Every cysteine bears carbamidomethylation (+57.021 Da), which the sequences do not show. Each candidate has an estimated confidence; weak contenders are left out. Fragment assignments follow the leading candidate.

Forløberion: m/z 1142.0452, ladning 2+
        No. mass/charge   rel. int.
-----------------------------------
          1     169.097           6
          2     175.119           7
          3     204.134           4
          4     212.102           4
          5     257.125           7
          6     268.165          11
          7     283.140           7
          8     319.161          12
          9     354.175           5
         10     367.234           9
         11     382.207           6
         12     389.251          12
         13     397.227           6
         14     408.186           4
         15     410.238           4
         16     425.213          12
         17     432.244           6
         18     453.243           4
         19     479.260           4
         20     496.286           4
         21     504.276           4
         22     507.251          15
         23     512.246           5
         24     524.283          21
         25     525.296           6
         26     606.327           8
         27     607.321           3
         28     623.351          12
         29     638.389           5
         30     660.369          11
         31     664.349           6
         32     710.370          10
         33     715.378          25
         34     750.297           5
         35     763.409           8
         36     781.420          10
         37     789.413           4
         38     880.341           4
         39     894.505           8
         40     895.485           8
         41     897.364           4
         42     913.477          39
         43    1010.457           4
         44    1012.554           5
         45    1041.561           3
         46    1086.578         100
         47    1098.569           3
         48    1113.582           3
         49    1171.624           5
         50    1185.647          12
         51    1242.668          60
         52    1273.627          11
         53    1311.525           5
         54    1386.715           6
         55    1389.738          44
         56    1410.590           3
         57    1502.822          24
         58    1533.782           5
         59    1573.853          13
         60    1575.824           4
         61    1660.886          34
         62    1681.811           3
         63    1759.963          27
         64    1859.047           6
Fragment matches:
- 204.134: y2
- 319.161: y3
- 432.244: y4
- 715.378: y6
- 913.477: y8
- 1012.554: y9
- 1113.582: y10
- 1273.627: y11
- 1386.715: y12
- 1533.782: y13
- 750.297: b7
- 897.364: b8
- 1010.457: b9
- 880.341: b8-17
Peptide call: DTNGSQFFICTVPTPWLN[Deamidated]GK
Match probability: 55%
Could also be: something unlisted 45%

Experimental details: Source species: Ectocarpus siliculosus. The protease used was trypsin. The measurements used Q Exactive HF-X as the mass spectrometer and HCD for fragmentation.